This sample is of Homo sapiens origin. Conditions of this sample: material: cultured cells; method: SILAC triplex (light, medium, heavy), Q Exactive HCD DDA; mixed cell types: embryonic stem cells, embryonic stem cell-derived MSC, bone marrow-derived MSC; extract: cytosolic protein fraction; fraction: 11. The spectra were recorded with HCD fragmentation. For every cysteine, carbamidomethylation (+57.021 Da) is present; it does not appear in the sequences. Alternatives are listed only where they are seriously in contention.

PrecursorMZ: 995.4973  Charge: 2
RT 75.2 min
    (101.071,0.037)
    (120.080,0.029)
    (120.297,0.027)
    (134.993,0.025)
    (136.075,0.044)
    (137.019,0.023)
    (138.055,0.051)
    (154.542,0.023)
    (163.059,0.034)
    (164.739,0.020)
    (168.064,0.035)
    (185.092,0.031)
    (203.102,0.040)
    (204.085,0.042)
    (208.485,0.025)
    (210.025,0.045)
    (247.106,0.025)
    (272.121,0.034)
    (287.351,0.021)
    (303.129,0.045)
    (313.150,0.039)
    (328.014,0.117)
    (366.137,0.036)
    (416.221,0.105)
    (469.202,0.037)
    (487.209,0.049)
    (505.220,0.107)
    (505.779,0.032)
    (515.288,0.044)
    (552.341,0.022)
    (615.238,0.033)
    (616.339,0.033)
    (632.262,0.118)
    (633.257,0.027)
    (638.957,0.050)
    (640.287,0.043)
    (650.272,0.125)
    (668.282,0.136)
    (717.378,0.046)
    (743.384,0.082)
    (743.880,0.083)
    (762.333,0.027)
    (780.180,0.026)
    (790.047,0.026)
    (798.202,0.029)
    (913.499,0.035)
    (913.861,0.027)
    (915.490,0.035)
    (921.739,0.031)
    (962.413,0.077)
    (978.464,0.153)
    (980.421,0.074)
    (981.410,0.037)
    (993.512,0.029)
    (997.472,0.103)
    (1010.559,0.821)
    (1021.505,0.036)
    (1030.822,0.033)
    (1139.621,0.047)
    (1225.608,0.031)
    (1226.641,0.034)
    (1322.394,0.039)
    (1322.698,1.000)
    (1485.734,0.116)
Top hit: TTSSQYPSQPPVTTVGPSR 99%
Modifications: none | Chemical formula: C85H136N24O31 | Calculated mass: 1988.9803 Da | Error: -0.1 ppm | Share of listed intensity explained: 68% | Bond coverage: 9 of 18 | Protein match: Tumor susceptibility gene 101 protein (TSG101, Q99816) | Position in protein: 199-217 | Protein's organism: Homo sapiens | Precursor neutral mass: 1988.980 Da | Residues the ladder does not order: S3-Q5, P7-Q9, P11-V12, G16-R19
Annotated peaks:
* 1322.70 = y(13)
* 1010.56 = y(10)
* 668.28 = b(6)
* 650.27 = b(6)-18
* 1485.73 = y(14)
* 505.22 = b(5)
* 416.22 = y(4)
* 743.88 = y(14)^2+i
* 743.38 = y(14)^2
* 962.41 = b(9)-18
* 980.42 = b(9)
* 487.21 = b(5)-18
* 717.38 = y(7)
* 303.13 = internal SSQ
* 515.29 = y(5)
* 136.08 = imm Y
* 640.29 = a(6)
* 203.10 = b(2)
* 313.15 = internal PSQ
* 101.07 = imm Q
* 913.50 = y(9)
* 272.12 = b(3)-18
* 616.34 = y(6)
* 505.78 = y(10)^2
* 185.09 = b(2)-18
* 993.51 = y(10)-17